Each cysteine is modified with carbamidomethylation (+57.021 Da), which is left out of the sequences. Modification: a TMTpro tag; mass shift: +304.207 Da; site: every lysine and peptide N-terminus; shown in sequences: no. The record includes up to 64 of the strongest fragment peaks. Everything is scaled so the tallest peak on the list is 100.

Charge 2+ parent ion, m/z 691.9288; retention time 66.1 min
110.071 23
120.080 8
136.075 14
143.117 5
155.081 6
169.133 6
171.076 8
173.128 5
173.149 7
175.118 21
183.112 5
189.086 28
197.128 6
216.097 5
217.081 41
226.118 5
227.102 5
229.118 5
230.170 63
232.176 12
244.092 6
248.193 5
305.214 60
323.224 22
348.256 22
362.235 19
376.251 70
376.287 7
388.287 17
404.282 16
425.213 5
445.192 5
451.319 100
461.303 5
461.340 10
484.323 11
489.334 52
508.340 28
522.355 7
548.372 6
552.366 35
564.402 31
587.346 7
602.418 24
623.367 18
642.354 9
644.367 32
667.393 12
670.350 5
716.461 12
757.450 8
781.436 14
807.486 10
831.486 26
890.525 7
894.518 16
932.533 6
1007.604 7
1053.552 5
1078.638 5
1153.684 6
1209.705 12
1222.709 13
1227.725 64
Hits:
#1 AILNDTK: 99%
Chemical formula: C49[13C]14H109N11[15N]4O18; Monoisotopic mass: 1381.8426 Da; Bonds covered: 6 of 6; Stretches of unproven order: none
Explained peaks: {"tag ion": 305.21, "a1": 348.26, "b1": 376.25, "y1": 451.32, "a2": 461.34, "b2": 489.33, "y2": 552.37, "b3": 602.42, "y3": 667.39, "b4": 716.46, "y4": 781.44, "b5": 831.49, "y5": 894.52, "b6": 932.53, "y6": 1007.60}

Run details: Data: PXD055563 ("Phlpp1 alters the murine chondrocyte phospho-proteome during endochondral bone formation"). Taxon: Mus musculus. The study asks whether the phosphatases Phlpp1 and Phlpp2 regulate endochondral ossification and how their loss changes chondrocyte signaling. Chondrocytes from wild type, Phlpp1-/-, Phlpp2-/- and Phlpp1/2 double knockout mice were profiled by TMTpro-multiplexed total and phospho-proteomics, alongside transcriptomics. Conditions of this sample: material: chondrocytes; extract: total protein (unenriched); fraction: 10. The enzyme used for digestion was trypsin. These spectra were measured on Orbitrap Fusion Lumos.